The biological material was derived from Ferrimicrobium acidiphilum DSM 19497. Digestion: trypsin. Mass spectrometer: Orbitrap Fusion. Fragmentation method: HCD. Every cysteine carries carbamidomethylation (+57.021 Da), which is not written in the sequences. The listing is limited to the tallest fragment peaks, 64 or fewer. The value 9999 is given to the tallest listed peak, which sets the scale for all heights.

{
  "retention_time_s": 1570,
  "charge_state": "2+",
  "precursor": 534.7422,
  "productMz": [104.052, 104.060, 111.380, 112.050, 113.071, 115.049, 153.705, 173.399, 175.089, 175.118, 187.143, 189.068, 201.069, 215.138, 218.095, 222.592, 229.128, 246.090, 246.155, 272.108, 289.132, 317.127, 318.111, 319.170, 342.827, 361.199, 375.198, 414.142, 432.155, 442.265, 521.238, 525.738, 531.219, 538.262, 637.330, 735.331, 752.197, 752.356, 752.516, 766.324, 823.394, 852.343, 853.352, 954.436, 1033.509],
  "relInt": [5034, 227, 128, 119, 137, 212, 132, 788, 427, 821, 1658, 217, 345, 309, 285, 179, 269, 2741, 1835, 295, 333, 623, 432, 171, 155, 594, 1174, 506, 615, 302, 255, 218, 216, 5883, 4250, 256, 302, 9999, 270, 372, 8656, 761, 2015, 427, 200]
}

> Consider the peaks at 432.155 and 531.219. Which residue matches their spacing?
The step is 99.064; valine (V) has residue mass 99.068 and matches it.

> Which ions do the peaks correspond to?
175.118 -> y1 +R | 246.155 -> y2 +A | 375.198 -> y3 +E | 538.262 -> y4 +Y | 637.330 -> y5 +V | 319.170 -> y5++ | 752.356 -> y6 +D | 823.394 -> y7 +A | 954.436 -> y8 +M | 115.049 -> b2 +GG | 246.090 -> b3 +M | 317.127 -> b4 +A | 432.155 -> b5 +D | 531.219 -> b6 +V | 229.128 -> y2-NH3 | 521.238 -> y4-NH3 | 735.331 -> y6-NH3 | 414.142 -> b5-H2O | 218.095 -> a3 | 289.132 -> a4 | 525.738 -> precursor-H2O++ | 189.068 -> internal GM | 318.111 -> internal MAD | 104.052 -> M immonium

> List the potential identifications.
GGMADVYEAR, 0.99

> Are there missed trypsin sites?
No site was missed.